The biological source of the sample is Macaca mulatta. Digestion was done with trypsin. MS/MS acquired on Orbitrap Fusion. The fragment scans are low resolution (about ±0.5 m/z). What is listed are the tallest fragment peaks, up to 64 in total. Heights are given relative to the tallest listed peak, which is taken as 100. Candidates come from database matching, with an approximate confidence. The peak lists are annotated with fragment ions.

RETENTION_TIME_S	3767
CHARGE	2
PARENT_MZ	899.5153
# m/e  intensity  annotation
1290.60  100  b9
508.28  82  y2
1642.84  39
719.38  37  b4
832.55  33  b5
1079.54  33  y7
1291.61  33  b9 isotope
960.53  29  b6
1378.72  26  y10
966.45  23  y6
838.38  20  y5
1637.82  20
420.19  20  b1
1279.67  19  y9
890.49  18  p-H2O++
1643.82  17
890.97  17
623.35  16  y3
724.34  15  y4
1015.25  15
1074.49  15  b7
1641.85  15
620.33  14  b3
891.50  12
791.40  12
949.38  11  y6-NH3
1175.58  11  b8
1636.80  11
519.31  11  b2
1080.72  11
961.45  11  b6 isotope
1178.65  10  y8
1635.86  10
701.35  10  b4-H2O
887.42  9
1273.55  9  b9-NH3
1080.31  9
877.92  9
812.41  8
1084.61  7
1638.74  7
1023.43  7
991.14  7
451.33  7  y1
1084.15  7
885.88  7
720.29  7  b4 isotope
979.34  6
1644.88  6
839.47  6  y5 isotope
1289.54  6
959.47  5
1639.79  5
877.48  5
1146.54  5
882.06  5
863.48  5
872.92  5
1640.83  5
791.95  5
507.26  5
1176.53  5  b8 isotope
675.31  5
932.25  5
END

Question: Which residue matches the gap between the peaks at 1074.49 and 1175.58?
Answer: gap=101.09; residue=threonine (T); residue mass=101.05

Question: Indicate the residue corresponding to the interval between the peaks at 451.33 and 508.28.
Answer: Measured gap 56.95 versus residue mass 57.02: a match to glycine (G).

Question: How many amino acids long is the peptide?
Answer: A total of 11 residues.

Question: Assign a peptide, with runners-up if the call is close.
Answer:
- [TMTpro]-DVTVLQNTDGK[TMTpro]: near certain, 99%